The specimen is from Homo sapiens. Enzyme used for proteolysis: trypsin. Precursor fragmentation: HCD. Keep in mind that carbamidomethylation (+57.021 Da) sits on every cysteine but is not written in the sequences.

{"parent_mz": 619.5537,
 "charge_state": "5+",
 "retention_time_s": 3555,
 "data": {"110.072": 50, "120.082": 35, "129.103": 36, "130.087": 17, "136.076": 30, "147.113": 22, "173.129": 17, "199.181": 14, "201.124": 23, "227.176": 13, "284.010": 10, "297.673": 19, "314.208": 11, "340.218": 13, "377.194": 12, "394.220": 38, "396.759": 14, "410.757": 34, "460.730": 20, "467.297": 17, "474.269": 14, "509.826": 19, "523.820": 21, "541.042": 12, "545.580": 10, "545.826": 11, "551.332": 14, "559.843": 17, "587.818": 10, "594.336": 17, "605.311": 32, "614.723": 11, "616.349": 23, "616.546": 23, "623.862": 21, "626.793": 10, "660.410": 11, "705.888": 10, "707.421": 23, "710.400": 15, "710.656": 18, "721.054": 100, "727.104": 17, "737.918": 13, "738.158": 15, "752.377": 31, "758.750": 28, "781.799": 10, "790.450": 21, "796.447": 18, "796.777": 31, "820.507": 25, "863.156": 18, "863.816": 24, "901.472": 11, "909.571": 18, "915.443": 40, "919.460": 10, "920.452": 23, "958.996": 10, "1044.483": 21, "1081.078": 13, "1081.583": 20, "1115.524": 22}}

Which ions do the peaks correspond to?
147.113 is y1 +K, 474.269 is y4 +NNV, 605.311 is y5 +M, 752.377 is y6 +F, 915.443 is y7 +Y, 1044.483 is y8 +E, 1115.524 is y9 +A, 626.793 is y10^2+ +H, 1081.078 is y18^2+, 721.054 is y18^3+, 758.750 is y19^3+ +L, 796.447 is y20^3+ +L, 863.156 is y22^3+ +SI, 394.220 is b3 +KQH, 594.336 is b5 +IS, 297.673 is b5^2+, 707.421 is b6 +I, 820.507 is b7 +L, 410.757 is b7^2+, 467.297 is b8^2+ +L, 614.723 is b16^3+, 660.410 is b17^3+ +H, 727.104 is b19^3+ +AE, 129.103 is y1-H2O, 130.087 is y1-NH3, 377.194 is b3-NH3, 173.129 is int IS-CO, 199.181 is int IL-CO, 201.124 is int IS, 227.176 is int IL, 314.208 is int ISI, 110.072 is imm(H), 120.082 is imm(F), 136.076 is imm(Y), 796.777 is y20^3+ iso1, 1081.583 is y18^2+ iso1

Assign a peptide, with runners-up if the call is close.
KQHISILLPKVRLALMHAEYFMNNVK
Assignment confidence: very high, 99%